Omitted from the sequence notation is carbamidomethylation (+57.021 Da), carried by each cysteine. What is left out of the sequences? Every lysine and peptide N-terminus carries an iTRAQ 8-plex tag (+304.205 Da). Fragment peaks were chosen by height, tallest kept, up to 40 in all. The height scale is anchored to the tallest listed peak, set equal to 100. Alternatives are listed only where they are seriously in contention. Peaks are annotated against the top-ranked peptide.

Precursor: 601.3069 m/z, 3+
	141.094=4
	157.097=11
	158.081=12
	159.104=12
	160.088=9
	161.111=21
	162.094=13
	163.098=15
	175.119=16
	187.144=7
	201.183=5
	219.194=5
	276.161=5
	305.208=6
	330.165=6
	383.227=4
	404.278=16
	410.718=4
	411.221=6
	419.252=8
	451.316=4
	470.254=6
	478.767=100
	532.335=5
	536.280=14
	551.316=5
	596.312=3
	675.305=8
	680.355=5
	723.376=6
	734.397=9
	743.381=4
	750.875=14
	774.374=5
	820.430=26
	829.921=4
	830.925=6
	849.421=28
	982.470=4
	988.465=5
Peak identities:
y1 +R	175.119
y6	723.376
y7 +P	820.430
y7 2+	410.718
b1 +V	404.278
b2 +M(+15.99)	551.316
b3 +E	680.355
b6 +SSQ	982.470
Peptide: VM(+15.99)ESSQPGYQSLR
Certainty: 99%
Theoretical neutral mass: 1800.8983 Da
Share of listed intensity explained: 19%
Protein: ABC transporter domain-containing protein (PHATRDRAFT_50537, B7GEF1)
Precursor neutral mass: 1800.899 Da

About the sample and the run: This one is from Phaeodactylum tricornutum. Conditions of this sample: material: cells. Enzyme used for proteolysis: trypsin. The experiment used LTQ Orbitrap Velos as its mass spectrometer.